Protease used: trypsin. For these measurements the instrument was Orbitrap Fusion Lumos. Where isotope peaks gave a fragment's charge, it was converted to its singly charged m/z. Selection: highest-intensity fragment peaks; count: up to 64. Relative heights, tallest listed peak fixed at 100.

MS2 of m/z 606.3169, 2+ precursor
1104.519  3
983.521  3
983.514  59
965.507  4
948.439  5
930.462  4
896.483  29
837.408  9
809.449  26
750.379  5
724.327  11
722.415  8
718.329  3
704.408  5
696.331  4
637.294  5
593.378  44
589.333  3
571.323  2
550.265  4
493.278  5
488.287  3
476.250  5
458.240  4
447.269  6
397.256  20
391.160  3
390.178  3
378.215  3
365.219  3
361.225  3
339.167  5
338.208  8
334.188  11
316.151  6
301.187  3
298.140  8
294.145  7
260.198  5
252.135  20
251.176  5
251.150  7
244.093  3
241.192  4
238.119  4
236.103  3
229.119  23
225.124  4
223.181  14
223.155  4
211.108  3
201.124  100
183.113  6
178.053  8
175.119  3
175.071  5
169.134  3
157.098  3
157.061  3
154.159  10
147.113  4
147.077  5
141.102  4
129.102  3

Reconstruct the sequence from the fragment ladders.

The precursor's neutral mass is 1210.619 Da, given m/z 606.3169 and charge 2+.

From a start of water plus a proton (19.018), the y ions read from the C-terminal end:
y1 147.113: +128.095 = K
y2 260.198: +113.085 = L/I
y3 397.256: +137.058 = H
y5 593.378: +196.122 = a gap consistent with P + V
y6 722.415: +129.037 = E
y7 809.449: +87.034 = S
y8 896.483: +87.034 = S
y9 983.514: +87.031 = S
Step from the final y ion to the whole peptide (MH+): 228.11 = a gap consistent with D + L/I, or E + V, or M + P

Take a proton (1.007) as the start and read the b series from the N-terminus:
b2 229.119: +228.112 = a gap consistent with D + L/I, or E + V, or M + P
b3 316.151: +87.032 = S

Reading, N- to C-terminus: [228.112]SSSE[196.122]HLK (unresolved stretches are given as masses). Mass does not tell L from I, so L stands for either.

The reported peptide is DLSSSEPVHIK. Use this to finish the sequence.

- DL: calculated 228.111, observed 228.112
- PV: calculated 196.121, observed 196.122
Its calculated mass is 1210.619 Da, and the precursor gives 1210.619.

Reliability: very strong
Annotated peaks:
mz,ion
129.102,y1-H2O
147.077,internal-SS-CO
147.113,y1
157.061,internal-SS-H2O
175.071,internal-SS
201.124,a2
211.108,b2-H2O
223.155,internal-HI-CO
229.119,b2
251.150,internal-HI
260.198,y2
298.140,b3-H2O
316.151,b3
334.188,internal-PVH
397.256,y3
447.269,internal-PVHI
593.378,y5
704.408,y6-H2O
722.415,y6
809.449,y7
896.483,y8
965.507,y9-H2O
983.514,y9